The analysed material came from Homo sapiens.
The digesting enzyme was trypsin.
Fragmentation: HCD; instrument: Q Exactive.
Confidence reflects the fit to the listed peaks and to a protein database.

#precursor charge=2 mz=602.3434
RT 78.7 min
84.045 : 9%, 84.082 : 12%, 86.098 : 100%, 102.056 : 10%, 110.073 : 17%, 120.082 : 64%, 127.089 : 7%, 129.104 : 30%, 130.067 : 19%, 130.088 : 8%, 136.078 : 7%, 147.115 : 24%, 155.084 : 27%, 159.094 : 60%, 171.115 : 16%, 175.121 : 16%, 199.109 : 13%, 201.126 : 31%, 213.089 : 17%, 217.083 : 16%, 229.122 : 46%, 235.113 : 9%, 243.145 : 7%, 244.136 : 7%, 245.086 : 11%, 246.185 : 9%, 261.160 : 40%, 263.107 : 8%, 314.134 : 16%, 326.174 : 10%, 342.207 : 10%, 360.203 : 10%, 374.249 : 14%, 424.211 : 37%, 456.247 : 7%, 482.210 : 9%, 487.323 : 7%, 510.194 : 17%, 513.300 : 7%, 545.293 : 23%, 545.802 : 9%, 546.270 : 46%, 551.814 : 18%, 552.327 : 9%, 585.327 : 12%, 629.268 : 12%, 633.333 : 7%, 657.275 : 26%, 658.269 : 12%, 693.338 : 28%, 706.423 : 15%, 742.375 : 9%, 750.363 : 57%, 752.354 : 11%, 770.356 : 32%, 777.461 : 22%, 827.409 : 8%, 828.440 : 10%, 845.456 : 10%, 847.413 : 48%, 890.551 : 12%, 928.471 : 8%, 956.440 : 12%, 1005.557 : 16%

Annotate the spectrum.
y1 +K at 147.12, y2 +V at 246.19, y6 at 706.42, y7 +A at 777.46, y8 +L at 890.55, y9 +D at 1005.56, y10(2+) +P at 551.81, b2 +TP at 199.11, b3 +D at 314.13, y1-18 at 129.10, y1-17 at 130.09, b8-18 at 827.41, a2 at 171.12, internal-PDL at 326.17, immonium E-18 at 84.05, immonium K-17 at 84.08, immonium L/I at 86.10, immonium E at 102.06, immonium F at 120.08

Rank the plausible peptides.
#1 TPDLAFEAIVK	99%